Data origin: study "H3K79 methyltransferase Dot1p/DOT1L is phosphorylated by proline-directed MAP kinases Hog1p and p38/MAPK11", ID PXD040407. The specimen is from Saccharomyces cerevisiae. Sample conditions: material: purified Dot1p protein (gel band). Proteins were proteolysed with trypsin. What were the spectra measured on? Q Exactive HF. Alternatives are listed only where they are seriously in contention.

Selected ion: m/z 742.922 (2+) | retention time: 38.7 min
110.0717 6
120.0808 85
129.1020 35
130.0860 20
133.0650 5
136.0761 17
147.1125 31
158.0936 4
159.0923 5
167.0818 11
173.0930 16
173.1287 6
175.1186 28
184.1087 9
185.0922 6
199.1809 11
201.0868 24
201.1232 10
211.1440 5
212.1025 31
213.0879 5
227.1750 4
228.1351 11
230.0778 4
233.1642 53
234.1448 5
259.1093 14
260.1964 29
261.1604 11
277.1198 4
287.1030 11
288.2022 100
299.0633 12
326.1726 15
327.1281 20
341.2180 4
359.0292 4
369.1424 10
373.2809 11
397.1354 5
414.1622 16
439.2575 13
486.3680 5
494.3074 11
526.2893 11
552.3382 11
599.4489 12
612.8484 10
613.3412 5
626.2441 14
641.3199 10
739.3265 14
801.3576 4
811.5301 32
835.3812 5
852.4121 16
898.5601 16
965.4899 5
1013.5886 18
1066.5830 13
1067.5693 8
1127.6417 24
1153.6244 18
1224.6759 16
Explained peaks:
* 147.11 = y1 +K
* 260.20 = y2 +L
* 373.28 = y3 +I
* 486.37 = y4 +L
* 599.45 = y5 +L
* 811.53 = y7 +PD
* 898.56 = y8 +S
* 1013.59 = y9 +D
* 1127.64 = y10 +N
* 1224.68 = y11 +P
* 612.85 = y11(2+)
* 261.16 = b2 +FI
* 129.10 = y1-H2O
* 130.09 = y1-NH3
* 233.16 = a2
* 326.17 = internal PDL
* 327.13 = internal PND
* 414.16 = internal PNDS
* 439.26 = internal PDLL
* 552.34 = internal PDLLI
* 626.24 = internal PNDSPD
* 120.08 = immonium F
Peptide: FIPNDSPDLLILK
Posterior probability: 99%
Molecular formula: C70H113N15O20
Intensity explained: 49%
Protein match: NAD-specific glutamate dehydrogenase (GDH2, P33327)
Protein positions: 505-517
Species: Saccharomyces cerevisiae
Order not fixed by the main ion series: F1-I2, P7-D8